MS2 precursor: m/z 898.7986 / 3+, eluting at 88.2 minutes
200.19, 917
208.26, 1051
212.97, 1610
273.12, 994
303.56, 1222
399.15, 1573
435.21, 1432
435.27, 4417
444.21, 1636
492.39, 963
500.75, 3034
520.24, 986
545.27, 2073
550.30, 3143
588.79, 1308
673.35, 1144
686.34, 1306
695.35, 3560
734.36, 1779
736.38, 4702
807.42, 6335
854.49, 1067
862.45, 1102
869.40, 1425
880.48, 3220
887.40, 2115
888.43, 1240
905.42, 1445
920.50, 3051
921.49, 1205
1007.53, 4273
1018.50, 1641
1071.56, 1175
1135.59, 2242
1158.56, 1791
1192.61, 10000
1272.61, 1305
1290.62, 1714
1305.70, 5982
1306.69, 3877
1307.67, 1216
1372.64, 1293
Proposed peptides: {"QDATSTITSIASNVIGQSLAWDFIR": 0.99}
Monoisotopic mass: 2693.3661 Da
Precursor mass error: +2.9 ppm
Bond coverage: 12 of 24
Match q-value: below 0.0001
From protein: Aminopeptidase N (ANPEP, P79098)
Protein's organism: Bos taurus
Observed mass: 2693.374 Da
Order not shown by the fragments: Q1-S9, A11-N13, F23-R25
Fragment matches:
200.19, 917 "?"
208.26, 1051 "?"
212.97, 1610 "?"
273.12, 994 "internal-ASN"
303.56, 1222 "?"
399.15, 1573 "b4-NH3"
435.21, 1432 "?"
435.27, 4417 "y3"
444.21, 1636 "?"
492.39, 963 "?"
500.75, 3034 "?"
520.24, 986 "?"
545.27, 2073 "?"
550.30, 3143 "y4"
588.79, 1308 "?"
673.35, 1144 "?"
686.34, 1306 "?"
695.35, 3560 "?"
734.36, 1779 "?"
736.38, 4702 "y5"
807.42, 6335 "y6"
854.49, 1067 "?"
862.45, 1102 "?"
869.40, 1425 "?"
880.48, 3220 "?"
887.40, 2115 "b9-H2O"
888.43, 1240 "?"
905.42, 1445 "b9"
920.50, 3051 "y7"
921.49, 1205 "?"
1007.53, 4273 "y8"
1018.50, 1641 "b10"
1071.56, 1175 "?"
1135.59, 2242 "y9"
1158.56, 1791 "b12-H2O"
1192.61, 10000 "y10"
1272.61, 1305 "b13-H2O"
1290.62, 1714 "b13"
1305.70, 5982 "y11"
1306.69, 3877 "?"
1307.67, 1216 "?"
1372.64, 1293 "b14-NH3"

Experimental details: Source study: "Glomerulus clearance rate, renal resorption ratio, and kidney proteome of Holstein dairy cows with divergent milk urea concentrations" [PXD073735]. Taxonomy: Bos taurus. Protein digestion was performed with trypsin. Run on Q Exactive HF.